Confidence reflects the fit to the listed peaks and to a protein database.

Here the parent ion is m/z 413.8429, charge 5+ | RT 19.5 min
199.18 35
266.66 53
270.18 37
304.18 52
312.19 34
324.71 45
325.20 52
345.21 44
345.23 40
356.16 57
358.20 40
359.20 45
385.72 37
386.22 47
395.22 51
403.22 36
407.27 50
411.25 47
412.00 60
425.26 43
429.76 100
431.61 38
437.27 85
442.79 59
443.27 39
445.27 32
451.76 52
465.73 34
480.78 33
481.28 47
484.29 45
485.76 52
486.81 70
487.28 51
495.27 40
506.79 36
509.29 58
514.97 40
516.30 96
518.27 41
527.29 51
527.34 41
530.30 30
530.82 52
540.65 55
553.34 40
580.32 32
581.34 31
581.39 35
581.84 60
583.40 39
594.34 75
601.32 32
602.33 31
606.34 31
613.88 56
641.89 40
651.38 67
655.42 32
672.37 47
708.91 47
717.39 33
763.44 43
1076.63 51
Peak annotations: 651.38 = y5; 443.27 = b4; 580.32 = b5; 717.39 = b6; 359.20 = b6 2+; 530.30 = b10 2+; 594.34 = b11 2+; 514.97 = b14 3+; 530.82 = y9-NH3 2+; 425.26 = b4-H2O; 485.76 = b9-H2O 2+; 641.89 = b12-H2O 2+; 763.44 = b14-NH3 2+
Rank 1: SRAKHHAISAKLNKPFLF
Probability: 90%
Could also be: none found
Calculated monoisotopic mass: 2064.1745 Da; Matched intensity: 20%; Cleavages seen: 7 of 17; Taxon: Mus musculus; Measured neutral mass: 2064.178 Da

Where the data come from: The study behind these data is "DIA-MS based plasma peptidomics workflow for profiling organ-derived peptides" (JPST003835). The sample originates from Mus musculus. Sample conditions: material: liver; extract: endogenous peptide extract. Enzyme field: none; sample not digested. Instrument: timsTOF HT.